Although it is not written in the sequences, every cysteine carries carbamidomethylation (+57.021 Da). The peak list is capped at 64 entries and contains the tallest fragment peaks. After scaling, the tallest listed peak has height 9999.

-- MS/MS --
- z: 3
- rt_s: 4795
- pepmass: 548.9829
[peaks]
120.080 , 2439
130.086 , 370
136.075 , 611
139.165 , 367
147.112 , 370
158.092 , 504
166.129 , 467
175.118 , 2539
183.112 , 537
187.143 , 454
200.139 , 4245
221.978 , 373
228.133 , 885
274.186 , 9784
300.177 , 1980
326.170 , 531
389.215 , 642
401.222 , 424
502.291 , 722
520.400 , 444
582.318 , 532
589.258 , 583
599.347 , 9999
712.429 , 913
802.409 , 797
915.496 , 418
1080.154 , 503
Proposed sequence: NLSSFGLTLIPLDVR
How sure: almost certain
Explained intensity: 88%
Bond coverage: 7 of 14
Organism: Phaeodactylum tricornutum
Measured neutral mass: 1643.927 Da
Residues the ladder does not order: N1-L2, S3-L9
Labelled peaks: imm F = 120.080; y1-NH3 = 158.092; y1 = 175.118; a2 = 200.139; b2 = 228.133; y2 = 274.186; y5++ = 300.177; internal PLD = 326.170; y3 = 389.215; y4 = 502.291; y5-NH3 = 582.318; b6-NH3 = 589.258; y5 = 599.347; y6 = 712.429; b8-H2O = 802.409; b9-H2O = 915.496

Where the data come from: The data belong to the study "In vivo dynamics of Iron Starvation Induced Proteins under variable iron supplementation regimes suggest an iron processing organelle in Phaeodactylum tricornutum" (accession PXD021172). This sample is of Phaeodactylum tricornutum origin. Sample conditions: material: cells. The digestion used trypsin. Mass spectrometer: Q Exactive Plus.